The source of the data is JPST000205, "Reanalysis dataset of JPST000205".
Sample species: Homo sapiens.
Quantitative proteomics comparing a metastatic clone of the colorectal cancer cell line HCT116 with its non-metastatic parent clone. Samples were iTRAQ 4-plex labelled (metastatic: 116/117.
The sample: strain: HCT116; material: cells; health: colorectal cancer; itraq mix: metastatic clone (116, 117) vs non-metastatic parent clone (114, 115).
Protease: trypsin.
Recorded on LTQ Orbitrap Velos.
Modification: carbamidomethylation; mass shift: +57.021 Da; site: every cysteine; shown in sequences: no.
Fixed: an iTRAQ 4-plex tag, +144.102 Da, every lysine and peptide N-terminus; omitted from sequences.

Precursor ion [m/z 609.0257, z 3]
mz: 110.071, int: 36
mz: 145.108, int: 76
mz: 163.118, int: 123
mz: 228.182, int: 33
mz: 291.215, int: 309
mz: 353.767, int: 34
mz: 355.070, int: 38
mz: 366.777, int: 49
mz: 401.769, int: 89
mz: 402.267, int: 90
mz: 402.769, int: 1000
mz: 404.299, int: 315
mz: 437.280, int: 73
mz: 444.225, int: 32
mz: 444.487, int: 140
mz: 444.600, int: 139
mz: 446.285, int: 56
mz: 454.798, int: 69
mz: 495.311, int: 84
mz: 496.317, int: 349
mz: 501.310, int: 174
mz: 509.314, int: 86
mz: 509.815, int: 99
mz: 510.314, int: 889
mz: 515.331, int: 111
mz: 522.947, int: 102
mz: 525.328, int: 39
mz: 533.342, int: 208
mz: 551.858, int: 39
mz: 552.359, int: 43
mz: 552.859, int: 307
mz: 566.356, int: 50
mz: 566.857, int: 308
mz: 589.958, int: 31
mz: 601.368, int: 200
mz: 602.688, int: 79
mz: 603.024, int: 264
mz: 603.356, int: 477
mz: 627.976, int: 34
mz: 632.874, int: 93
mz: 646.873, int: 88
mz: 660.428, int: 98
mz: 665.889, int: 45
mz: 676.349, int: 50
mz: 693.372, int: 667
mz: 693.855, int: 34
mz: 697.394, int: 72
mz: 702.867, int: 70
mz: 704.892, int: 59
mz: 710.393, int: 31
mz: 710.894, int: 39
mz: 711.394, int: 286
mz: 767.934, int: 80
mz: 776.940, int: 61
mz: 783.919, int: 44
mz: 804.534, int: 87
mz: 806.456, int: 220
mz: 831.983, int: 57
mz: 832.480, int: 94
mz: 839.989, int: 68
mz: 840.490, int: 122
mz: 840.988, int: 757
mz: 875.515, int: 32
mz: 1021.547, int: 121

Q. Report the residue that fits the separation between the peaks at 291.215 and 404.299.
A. The observed gap, 113.084, agrees with the residue mass of leucine or isoleucine (L/I), 113.084.

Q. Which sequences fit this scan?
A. KKDSQICELK, 0.99

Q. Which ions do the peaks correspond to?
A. 145.108 tag ion, 291.215 y1+, 402.769 b3++, 404.299 y2+, 437.280 b4-H2O++, 446.285 b4++, 501.310 b5-H2O++, 510.314 b5++, 515.331 y3-H2O+, 533.342 y3+, 566.857 b6++, 603.024 precursor-H2O+++, 603.356 precursor-NH3+++, 646.873 b7++, 676.349 y4-NH3+, 693.372 y4+, 704.892 y9++, 711.394 b8++, 767.934 b9++, 804.534 b3+, 806.456 y5+, 1021.547 y7+

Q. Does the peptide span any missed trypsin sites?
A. Cleavage did not occur after K1 and K2; the total is 2.

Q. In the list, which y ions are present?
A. y1, y2, y3, y4, y5, y7 and y9.

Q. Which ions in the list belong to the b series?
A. b3, b4, b5, b6, b7, b8 and b9.

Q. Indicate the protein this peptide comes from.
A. Mesencephalic astrocyte-derived neurotrophic factor (MANF, P55145), residues 111 to 120.